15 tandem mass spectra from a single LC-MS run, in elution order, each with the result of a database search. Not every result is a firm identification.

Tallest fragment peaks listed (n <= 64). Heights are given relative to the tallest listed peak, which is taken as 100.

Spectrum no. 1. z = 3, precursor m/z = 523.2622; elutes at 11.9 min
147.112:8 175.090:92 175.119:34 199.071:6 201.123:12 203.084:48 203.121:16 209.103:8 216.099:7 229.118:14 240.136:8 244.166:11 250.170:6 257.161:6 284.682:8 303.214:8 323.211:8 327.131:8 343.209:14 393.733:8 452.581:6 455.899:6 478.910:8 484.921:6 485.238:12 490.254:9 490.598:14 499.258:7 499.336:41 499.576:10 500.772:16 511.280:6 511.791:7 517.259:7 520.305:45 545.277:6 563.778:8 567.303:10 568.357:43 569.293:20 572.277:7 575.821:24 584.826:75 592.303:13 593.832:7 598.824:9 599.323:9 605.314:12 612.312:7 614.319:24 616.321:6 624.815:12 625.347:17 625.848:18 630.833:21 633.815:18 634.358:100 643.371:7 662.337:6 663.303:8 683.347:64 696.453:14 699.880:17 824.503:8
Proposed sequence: AMVESQQKS(+79.97)PVKR (0.99)
Precursor error: +3.7 ppm
Peak identities: y(11)-H3PO4²⁺ 634.358, a(2) 175.090, y(10)-H3PO4²⁺ 584.826, y(11)²⁺ 683.347, b(2) 203.084, y(9)-H3PO4²⁺ 520.305, y(5)-H3PO4 568.357, y(4) 499.336, y(1) 175.119, y(9)²⁺ 569.293, y(10)²⁺ 633.815, y(12)-H3PO4²⁺ 699.880, parent-H3PO4³⁺ 490.598, int. VE 229.118, y(6)-H3PO4 696.453, int. VE-CO 201.123, y(10)-H2O²⁺ 624.815, y(2) 303.214, y(5)-H3PO4²⁺ 284.682, y(7)-H3PO4 824.503, int. SQ 216.099, parent-H2O³⁺ 517.259, int. QK 257.161, y(4)²⁺ 250.170, y(11)³⁺ 455.899

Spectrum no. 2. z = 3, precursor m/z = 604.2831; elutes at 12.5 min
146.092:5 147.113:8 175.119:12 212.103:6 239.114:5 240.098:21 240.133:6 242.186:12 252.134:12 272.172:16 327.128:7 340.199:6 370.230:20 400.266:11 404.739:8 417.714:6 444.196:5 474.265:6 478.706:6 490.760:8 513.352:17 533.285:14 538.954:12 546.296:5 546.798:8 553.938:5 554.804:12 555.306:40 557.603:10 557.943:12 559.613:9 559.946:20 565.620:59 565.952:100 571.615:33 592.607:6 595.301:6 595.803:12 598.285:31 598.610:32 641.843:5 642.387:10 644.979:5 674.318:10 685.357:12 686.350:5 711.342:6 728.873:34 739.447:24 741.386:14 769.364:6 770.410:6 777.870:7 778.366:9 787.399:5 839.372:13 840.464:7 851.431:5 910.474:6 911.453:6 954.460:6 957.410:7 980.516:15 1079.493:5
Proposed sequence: QQSSSSKGDS(+79.97)PELKPR (0.99)
Precursor error: +0.9 ppm
Peak identities: y(14)-H3PO4²⁺ 728.873, parent-H3PO4³⁺ 571.615, parent-NH3³⁺ 598.610, parent-H2O³⁺ 598.285, y(6) 739.447, b(2)-NH3 240.098, y(6)²⁺ 370.230, y(4) 513.352, y(2) 272.172, y(9)-H3PO4 980.516, int. LK 242.186, y(1) 175.119, y(10)-H3PO4²⁺ 554.804, y(13)-H3PO4²⁺ 685.357, y(3) 400.266, y(5) 642.387, y(14)²⁺ isotope 778.366, y(7)-H3PO4²⁺ 404.739, y(9)-H3PO4²⁺ 490.760, y(14)²⁺ 777.870, b(3)-NH3 327.128, b(9)-H2O²⁺ 444.196, b(2)-H2O 239.114, y(12)-H3PO4²⁺ 641.843

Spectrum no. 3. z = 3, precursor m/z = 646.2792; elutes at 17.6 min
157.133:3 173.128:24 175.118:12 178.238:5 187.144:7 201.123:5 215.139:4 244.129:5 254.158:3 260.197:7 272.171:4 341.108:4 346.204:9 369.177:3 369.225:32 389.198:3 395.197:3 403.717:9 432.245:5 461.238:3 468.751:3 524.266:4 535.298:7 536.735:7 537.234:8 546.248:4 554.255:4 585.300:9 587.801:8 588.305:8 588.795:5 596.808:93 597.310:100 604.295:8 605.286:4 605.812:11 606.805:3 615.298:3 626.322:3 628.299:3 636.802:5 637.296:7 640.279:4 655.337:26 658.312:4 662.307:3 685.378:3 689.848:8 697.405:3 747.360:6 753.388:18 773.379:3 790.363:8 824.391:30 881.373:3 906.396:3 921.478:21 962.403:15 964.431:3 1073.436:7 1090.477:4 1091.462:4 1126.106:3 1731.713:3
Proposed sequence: GSNSDS(+79.97)PPGHPAPAPSPER (0.90)
Precursor error: +2.3 ppm
Peak identities: y(13)²⁺ 655.337, y(9) 921.478, y(7) 753.388, y(1) 175.118, y(8)-H2O²⁺ 403.717, y(5) 585.300, y(14)-H3PO4²⁺ 689.848, y(15)-H3PO4²⁺ 747.360, parent-H2O³⁺ 640.279, y(9)²⁺ 461.238, y(12)²⁺ 606.805

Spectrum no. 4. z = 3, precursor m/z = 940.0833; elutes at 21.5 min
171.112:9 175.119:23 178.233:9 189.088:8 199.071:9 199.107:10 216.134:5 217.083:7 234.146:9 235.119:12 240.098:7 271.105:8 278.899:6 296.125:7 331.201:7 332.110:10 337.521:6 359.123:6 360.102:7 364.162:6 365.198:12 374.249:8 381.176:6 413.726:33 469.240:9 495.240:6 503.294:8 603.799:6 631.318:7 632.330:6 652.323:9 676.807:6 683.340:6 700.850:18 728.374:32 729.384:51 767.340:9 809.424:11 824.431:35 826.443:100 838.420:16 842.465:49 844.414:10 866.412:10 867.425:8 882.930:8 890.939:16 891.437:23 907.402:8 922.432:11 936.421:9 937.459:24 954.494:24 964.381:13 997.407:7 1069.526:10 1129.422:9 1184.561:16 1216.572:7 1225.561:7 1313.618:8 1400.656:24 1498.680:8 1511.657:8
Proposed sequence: SNS(+79.97)PENRVPTQQSEDDQPPEEAKR (0.75) or S(+79.97)NSPENRVPTQQSEDDQPPEEAKR (0.20)
Peak identities (top candidate): y(7) 826.443, y(6) 729.384, y(7)²⁺ 413.726, y(8) 954.494, y(12) 1400.656, y(8)-NH3 937.459, y(1) 175.119, y(10) 1184.561, b(8) 964.381, y(6)²⁺ 365.198, y(7)-NH3 809.424, b(8)-H3PO4 866.412, y(9) 1069.526, int. PT 199.107, int. SED 332.110, int. SE-H2O 199.071, int. PT-CO 171.112, y(8)-NH3²⁺ 469.240, b(7)-H3PO4 767.340, y(3) 374.249, y(11) 1313.618, int. SE-CO 189.088, b(3)-H3PO4 271.105, y(4) 503.294, y(13)-NH3 1511.657, int. SE 217.083, y(21)²⁺ 1225.561, int. EDD 360.102, y(21)-H2O²⁺ 1216.572, y(5) 632.330

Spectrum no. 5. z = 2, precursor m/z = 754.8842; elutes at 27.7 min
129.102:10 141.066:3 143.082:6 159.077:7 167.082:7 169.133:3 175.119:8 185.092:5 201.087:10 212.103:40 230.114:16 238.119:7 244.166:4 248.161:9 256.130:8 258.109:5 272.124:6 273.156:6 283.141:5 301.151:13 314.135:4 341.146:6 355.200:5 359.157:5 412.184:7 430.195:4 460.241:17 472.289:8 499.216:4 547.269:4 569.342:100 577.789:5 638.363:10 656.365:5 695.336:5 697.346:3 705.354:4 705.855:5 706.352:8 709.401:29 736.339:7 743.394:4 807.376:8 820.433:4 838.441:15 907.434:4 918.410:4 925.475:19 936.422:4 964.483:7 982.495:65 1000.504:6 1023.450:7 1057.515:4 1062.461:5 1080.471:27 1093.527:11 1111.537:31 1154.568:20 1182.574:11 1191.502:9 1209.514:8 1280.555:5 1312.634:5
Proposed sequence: VPSAPGQESPVPDTK (0.99)
Precursor error: +1.3 ppm
Peak identities: y(9)-H2O 982.495, y(11) 1154.568, y(4) 460.241, y(6)-H2O 638.363, y(1)-H2O 129.102, y(2) 248.161, int. PSA 256.130, y(14)²⁺ 2nd isotope 706.352, int. PSA-H2O 238.119, int. PGQE 412.184, y(9) 1000.504, y(11)²⁺ 577.789, y(14)²⁺ isotope 705.855, y(6) 656.365, b(4) 355.200, int. PGQ 283.141, y(13) 1312.634, y(14)²⁺ 705.354, int. ESP 314.135, y(10) 1057.515, int. PGQES 499.216, y(7) 743.394, a(2) 169.133

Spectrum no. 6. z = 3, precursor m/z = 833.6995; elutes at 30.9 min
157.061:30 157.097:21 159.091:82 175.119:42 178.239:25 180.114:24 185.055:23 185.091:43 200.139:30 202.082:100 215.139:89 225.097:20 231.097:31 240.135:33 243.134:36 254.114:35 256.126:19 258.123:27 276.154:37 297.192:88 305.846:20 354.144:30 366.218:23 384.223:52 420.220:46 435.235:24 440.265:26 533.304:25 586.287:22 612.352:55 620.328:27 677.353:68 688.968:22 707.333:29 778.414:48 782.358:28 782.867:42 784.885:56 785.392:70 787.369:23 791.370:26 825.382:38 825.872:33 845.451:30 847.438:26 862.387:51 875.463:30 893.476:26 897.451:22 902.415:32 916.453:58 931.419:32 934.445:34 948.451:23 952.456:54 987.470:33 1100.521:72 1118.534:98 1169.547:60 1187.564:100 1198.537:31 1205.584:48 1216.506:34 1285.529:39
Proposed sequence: SNSTETLSPAKS(+79.97)PSSS(+79.97)TGSIASSR (0.35) or SNSTETLSPAKS(+79.97)PS(+79.97)SSTGSIASSR (0.15) or SNSTETLSPAKS(+79.97)PSS(+79.97)STGSIASSR (0.10) or SNSTETLS(+79.97)PAKSPSSS(+79.97)TGSIASSR (0.05) or anything else (0.35)
Peak identities (top candidate): b(2) 202.082, y(12)-H3PO4 1118.534, int. PAK 297.192, y(22)-H3PO4²⁺ 1100.521, y(7) 677.353, int. SPAK 384.223, y(8) 778.414, y(4) 420.220, y(1) 175.119, y(13)-H3PO4 1285.529, y(10)-H3PO4 934.445, y(12) 1216.506, y(18)-H2O²⁺ 931.419, y(14)-H3PO4²⁺ 707.333, y(6) 620.328, y(16)-H3PO4²⁺ 791.370, y(9)-H3PO4 847.438, y(5) 533.304, b(2)-NH3 185.055

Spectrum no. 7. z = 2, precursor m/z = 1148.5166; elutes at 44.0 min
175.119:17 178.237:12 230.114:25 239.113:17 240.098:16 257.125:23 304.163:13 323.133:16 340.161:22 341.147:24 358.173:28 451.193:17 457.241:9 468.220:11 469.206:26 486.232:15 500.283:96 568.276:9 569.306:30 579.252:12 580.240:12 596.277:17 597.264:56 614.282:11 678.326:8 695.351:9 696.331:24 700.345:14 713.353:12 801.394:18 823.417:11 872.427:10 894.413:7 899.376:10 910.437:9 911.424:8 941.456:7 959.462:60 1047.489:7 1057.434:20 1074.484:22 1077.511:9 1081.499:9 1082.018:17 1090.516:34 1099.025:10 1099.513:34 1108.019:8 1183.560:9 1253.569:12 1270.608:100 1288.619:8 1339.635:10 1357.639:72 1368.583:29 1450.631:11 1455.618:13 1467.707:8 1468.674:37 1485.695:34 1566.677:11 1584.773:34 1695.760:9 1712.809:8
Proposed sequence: QQTQQVQSPVDSATMS(+79.97)PVER (0.99)
Precursor error: -0.7 ppm
Peak identities: y(12)-H3PO4 1270.608, y(4) 500.283, y(13)-H3PO4 1357.639, y(9)-H3PO4 959.462, b(5)-NH3 597.264, y(14)-H3PO4 1485.695, parent-H3PO4²⁺ 1099.513, y(15)-H3PO4 1584.773, y(5)-H3PO4 569.306, y(12) 1368.583, b(3) 358.173, b(4)-NH3 469.206, int. QT 230.114, b(6)-NH3 696.331, b(3)-NH3 341.147, b(2) 257.125, y(10)-H3PO4 1074.484, b(3)-H2O 340.161, y(9) 1057.434, y(7)-H3PO4 801.394, b(5)-H2O 596.277, y(1) 175.119, b(2)-H2O 239.113, b(2)-NH3 240.098, b(4) 486.232, y(6)-H3PO4 700.345, y(13) 1455.618, y(2) 304.163, b(6) 713.353, b(7)-H2O 823.417, y(14)-NH3 1566.677, b(4)-H2O 468.220, b(5) 614.282, y(8)-H3PO4 872.427, y(7) 899.376, b(8)-H2O 910.437, int. TQQV 457.241, b(6)-H2O 695.351, y(16)-H3PO4 1712.809, b(8)-NH3 911.424

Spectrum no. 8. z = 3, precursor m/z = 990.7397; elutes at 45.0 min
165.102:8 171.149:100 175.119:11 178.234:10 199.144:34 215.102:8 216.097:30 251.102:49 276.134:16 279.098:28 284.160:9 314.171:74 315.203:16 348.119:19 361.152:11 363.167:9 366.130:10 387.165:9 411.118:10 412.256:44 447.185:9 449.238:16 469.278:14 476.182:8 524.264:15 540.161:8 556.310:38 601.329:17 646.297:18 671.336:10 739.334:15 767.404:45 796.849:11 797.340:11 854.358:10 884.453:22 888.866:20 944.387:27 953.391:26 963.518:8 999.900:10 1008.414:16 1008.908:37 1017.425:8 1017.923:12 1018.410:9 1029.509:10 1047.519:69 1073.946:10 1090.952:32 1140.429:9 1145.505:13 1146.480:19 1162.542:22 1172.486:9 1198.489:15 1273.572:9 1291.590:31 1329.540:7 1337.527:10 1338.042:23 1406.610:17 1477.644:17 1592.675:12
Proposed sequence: VVDYSQFQES(+79.97)DDADEDYGRDSGPPAK (0.99)
Precursor error: +3.2 ppm
Peak identities: a(2) 171.149, b(3) 314.171, y(10) 1047.519, int. YS 251.102, y(4) 412.256, y(6) 556.310, b(2) 199.144, y(20)-H3PO4²⁺ 1090.952, y(12) 1291.590, int. SQ 216.097, int. DY 279.098, y(18)-H3PO4²⁺ 953.391, y(11) 1162.542, y(9) 884.453, y(17)-H3PO4²⁺ 888.866, int. DYS-H2O 348.119, y(12)²⁺ 646.297, y(13) 1406.610, y(14) 1477.644, int. QF 276.134, y(3) 315.203, y(22)-H3PO4²⁺ 1198.489, y(14)²⁺ 739.334, y(10)²⁺ 524.264, y(5) 469.278, y(11)-NH3 1145.505, y(15) 1592.675, y(19)-H3PO4²⁺ isotope 1017.923, y(15)²⁺ 796.849, int. DYS 366.130, y(16)²⁺ 854.358, y(24)-H3PO4²⁺ 1337.527, y(10)-H2O 1029.509, y(7) 671.336, int. SQF 363.167, y(12)-H2O 1273.572, y(19)-H3PO4²⁺ 1017.425, int. VD 215.102

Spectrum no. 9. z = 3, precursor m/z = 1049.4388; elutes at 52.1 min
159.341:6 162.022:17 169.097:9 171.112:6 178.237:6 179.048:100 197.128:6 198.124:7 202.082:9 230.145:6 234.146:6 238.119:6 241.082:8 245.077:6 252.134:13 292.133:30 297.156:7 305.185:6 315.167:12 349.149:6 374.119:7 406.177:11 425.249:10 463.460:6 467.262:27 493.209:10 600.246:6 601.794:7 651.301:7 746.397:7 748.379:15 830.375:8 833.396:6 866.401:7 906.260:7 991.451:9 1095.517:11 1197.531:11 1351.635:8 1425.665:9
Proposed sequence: KS(+79.97)PATPQAKPDGAAGMAAEEEEDEYSGGLC(+57.02) (0.65) or KSPAT(+79.97)PQAKPDGAAGMAAEEEEDEYSGGLC(+57.02) (0.25) or anything else (0.10)
Peak identities (top candidate): y(1) 179.048, y(2) 292.133, b(5)-H3PO4 467.262, int. SGGL 315.167, y(4) 406.177, int. PQAK 425.249, y(5) 493.209, int. SGG 202.082, int. PA 169.097, b(17)²⁺ 830.375, int. PQA 297.156, int. EED 374.119, b(2)-H3PO4 198.124, int. ED 245.077, y(3) 349.149, int. GL 171.112

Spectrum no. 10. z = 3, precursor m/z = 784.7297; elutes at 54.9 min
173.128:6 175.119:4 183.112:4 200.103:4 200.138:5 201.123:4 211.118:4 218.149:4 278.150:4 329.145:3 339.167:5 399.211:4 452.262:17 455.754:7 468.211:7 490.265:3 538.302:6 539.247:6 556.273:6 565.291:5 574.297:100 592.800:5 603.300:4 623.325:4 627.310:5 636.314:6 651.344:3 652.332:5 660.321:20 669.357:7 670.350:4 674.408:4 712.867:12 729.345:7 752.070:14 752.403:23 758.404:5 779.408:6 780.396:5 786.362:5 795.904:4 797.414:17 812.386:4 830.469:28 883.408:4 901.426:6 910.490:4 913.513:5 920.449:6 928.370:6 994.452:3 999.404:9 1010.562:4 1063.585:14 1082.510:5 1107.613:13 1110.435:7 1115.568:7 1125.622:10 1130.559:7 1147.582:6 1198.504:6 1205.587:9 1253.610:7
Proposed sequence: ARPRPLPDEDPPT(+79.97)PSIASLSR (0.90)
Precursor error: +1.6 ppm
Peak identities: b(10)²⁺ 574.297, y(8) 830.469, parent-H3PO4³⁺ isotope 752.403, b(8)²⁺ 452.262, parent-H3PO4³⁺ 752.070, y(11)-H3PO4 1107.613, b(13)-H3PO4²⁺ 712.867, y(11) 1205.587, b(10)-NH3 1130.559, int. SI-CO 173.128, b(16)-H2O²⁺ 901.426, b(10) 1147.582, b(10)-H2O²⁺ 565.291, y(9)-H3PO4 913.513, y(11)²⁺ 603.300, y(1) 175.119, b(2)-NH3 211.118, int. SI 201.123, int. SI-H2O 183.112, b(6)-NH3 674.408, y(10)-H3PO4 1010.562, y(9)-NH3 994.452

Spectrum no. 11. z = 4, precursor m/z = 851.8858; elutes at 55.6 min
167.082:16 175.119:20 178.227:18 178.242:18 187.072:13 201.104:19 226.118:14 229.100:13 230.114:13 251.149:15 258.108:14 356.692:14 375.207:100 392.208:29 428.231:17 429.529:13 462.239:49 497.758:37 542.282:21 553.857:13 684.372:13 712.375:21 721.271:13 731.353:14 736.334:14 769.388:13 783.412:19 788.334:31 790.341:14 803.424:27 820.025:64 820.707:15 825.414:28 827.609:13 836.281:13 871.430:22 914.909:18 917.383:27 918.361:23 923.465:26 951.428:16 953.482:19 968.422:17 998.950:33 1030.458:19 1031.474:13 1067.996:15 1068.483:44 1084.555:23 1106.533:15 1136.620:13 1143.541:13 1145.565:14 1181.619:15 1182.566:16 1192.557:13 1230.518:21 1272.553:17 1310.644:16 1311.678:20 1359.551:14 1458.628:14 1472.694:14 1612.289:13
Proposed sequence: RPAASSAAAAS(+79.97)AAASSPAGGGGEAQELLEHC(+57.02)GVC(+57.02)R (0.60) or RPAASSAAAASAAASS(+79.97)PAGGGGEAQELLEHC(+57.02)GVC(+57.02)R (0.20) or RPAASSAAAASAAAS(+79.97)SPAGGGGEAQELLEHC(+57.02)GVC(+57.02)R (0.05)
Peak identities (top candidate): b(11)-H3PO4²⁺ 462.239, b(12)-H3PO4²⁺ 497.758, y(19)²⁺ 998.950, y(6) 788.334, b(9)²⁺ 392.208, b(21)-H3PO4²⁺ 825.414, y(7) 917.383, b(11)-H3PO4 923.465, b(8) 712.375, y(1) 175.119, y(8) 1030.458, b(9) 783.412, y(17)²⁺ 914.909, b(16)-H3PO4 1310.644, b(8)²⁺ 356.692, y(12)²⁺ 736.334, int. PAG 226.118, int. GEA 258.108, y(24)²⁺ 1192.557, y(9) 1143.541, int. AAS 230.114

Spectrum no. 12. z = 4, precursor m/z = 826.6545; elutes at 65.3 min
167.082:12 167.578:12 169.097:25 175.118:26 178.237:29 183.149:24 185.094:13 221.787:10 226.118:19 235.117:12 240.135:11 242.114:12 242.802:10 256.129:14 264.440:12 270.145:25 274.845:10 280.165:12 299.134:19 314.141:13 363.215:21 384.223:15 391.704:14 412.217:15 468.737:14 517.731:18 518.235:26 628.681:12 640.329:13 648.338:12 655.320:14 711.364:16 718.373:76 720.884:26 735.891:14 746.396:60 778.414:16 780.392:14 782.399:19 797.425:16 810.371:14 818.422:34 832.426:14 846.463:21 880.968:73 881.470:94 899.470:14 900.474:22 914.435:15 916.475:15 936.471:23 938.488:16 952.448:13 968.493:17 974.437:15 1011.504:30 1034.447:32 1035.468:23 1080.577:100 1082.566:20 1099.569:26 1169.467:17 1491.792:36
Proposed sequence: TAS(+79.97)PLSTAAATMVSSSPATPSNIPHKPSQSTAK (0.65) or TASPLS(+79.97)TAAATMVSSSPATPSNIPHKPSQSTAK (0.10) or T(+79.97)ASPLSTAAATMVSSSPATPSNIPHKPSQSTAK (0.10) or anything else (0.15)
Peak identities (top candidate): y(10) 1080.577, y(17)²⁺ isotope 881.470, y(7) 718.373, y(17)²⁺ 880.968, y(14)²⁺ 746.396, y(14) 1491.792, b(11)-H2O 1034.447, y(20)²⁺ 1011.504, int. PAT 270.145, int. PHK 363.215, y(8) 846.463, b(9)-H3PO4 782.399, int. PSN 299.134, b(8)-H3PO4 711.364, int. PSNI 412.217, y(16)²⁺ 832.426, int. SPA 256.129, b(7)-H3PO4 640.329, b(3)-H3PO4 242.114

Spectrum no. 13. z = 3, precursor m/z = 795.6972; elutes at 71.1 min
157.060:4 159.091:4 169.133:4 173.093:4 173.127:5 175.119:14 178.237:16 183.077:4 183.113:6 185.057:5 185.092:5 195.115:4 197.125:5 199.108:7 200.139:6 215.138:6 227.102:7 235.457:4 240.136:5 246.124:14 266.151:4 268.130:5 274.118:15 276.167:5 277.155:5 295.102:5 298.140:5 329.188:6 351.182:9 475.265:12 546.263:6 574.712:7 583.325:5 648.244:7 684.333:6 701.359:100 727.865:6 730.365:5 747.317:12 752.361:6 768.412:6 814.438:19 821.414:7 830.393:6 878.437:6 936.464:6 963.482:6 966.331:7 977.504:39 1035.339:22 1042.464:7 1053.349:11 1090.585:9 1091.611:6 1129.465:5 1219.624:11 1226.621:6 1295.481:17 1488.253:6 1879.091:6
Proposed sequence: HS(+79.97)SATESADSIEIYIPEAQTR (0.35) or HSSATES(+79.97)ADSIEIYIPEAQTR (0.25) or HSS(+79.97)ATESADSIEIYIPEAQTR (0.20) or HSSAT(+79.97)ESADSIEIYIPEAQTR (0.15)
Peak identities (top candidate): y(6) 701.359, y(8) 977.504, b(10)-H2O 1035.339, y(7) 814.438, b(12) 1295.481, y(1) 175.119, y(4) 475.265, y(10) 1219.624, b(10) 1053.349, y(9) 1090.585, y(6)²⁺ 351.182, b(11)-H2O²⁺ 574.712, b(12)²⁺ 648.244, int. PE-CO 199.108, b(9) 966.331, int. PE 227.102, y(6)-NH3 684.333, int. PEA 298.140, y(2) 276.167, int. IY 277.155, int. AT 173.093

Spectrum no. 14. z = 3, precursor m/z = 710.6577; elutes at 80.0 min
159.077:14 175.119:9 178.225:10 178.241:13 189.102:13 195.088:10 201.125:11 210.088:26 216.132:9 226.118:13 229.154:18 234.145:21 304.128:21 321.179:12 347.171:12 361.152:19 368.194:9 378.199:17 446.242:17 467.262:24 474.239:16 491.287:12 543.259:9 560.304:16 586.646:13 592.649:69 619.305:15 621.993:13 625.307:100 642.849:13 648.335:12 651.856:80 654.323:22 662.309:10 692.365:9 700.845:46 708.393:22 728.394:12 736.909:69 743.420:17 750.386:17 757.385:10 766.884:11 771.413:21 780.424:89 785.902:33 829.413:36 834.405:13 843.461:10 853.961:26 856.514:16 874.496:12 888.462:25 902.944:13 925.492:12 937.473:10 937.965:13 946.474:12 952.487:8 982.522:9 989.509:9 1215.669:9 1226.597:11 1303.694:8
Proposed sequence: ASS(+79.97)FSGISILTRGDS(+79.97)IGSSK (0.75) or AS(+79.97)SFSGISILTRGDS(+79.97)IGSSK (0.20)
Peak identities (top candidate): y(16)-H3PO4²⁺ 780.424, y(13)-H3PO4²⁺ 651.856, y(15)-H3PO4²⁺ 736.909, y(13)²⁺ 700.845, y(16)²⁺ 829.413, y(15)²⁺ 785.902, y(17)-H3PO4²⁺ 853.961, y(9)-H3PO4 888.462, y(14)-H3PO4²⁺ 708.393, y(2) 234.145, y(4) 378.199, y(6)-H3PO4 560.304, b(2) 159.077, y(17)²⁺ 902.944, y(5) 491.287, y(3) 321.179, int. IS 201.125, y(14)²⁺ 757.385, y(18)-H3PO4²⁺ 937.473, y(2)-H2O 216.132, y(10)-H3PO4 989.509, y(12)-H3PO4 1215.669

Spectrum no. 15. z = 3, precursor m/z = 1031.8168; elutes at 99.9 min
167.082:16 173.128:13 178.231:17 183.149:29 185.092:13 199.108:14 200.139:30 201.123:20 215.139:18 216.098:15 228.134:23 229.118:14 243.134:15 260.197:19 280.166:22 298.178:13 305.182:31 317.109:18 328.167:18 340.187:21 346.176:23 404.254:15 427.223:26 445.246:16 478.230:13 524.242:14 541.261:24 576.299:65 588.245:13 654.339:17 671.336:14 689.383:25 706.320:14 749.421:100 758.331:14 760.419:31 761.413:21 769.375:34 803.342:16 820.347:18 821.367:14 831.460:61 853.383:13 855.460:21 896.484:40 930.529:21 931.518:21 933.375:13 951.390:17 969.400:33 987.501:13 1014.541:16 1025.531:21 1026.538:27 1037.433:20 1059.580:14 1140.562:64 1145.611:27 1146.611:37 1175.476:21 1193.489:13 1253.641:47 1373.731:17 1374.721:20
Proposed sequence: S(+79.97)YSSSSGSLMPSLENLDLSQVAAISNDLK (0.45) or SYSS(+79.97)SSGSLMPSLENLDLSQVAAISNDLK (0.10) or SYS(+79.97)SSSGSLMPSLENLDLSQVAAISNDLK (0.10) or SYSSS(+79.97)SGSLMPSLENLDLSQVAAISNDLK (0.10) or anything else (0.25)
Peak identities (top candidate): y(5) 576.299, y(8) 831.460, y(11) isotope 1146.611, b(10)-H3PO4 969.400, y(7) 760.419, y(11) 1145.611, y(6) 689.383, y(9) 930.529, y(2) 260.197, y(13) 1373.731

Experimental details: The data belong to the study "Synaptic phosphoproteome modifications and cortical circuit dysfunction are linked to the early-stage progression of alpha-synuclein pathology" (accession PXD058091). Source organism: Mus musculus. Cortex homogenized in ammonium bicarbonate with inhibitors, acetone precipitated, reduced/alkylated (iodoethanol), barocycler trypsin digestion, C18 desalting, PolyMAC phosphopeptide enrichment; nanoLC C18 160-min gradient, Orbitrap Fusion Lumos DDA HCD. Recorded for this sample: strain: C57; material: sensorimotor cortex homogenate; treatment: monomeric alpha-synuclein (control); time: 3 months post-injection; extract: phosphopeptide enrichment (PolyMAC). Protease used: trypsin. Precursors were fragmented using HCD; instrument: Orbitrap Fusion Lumos.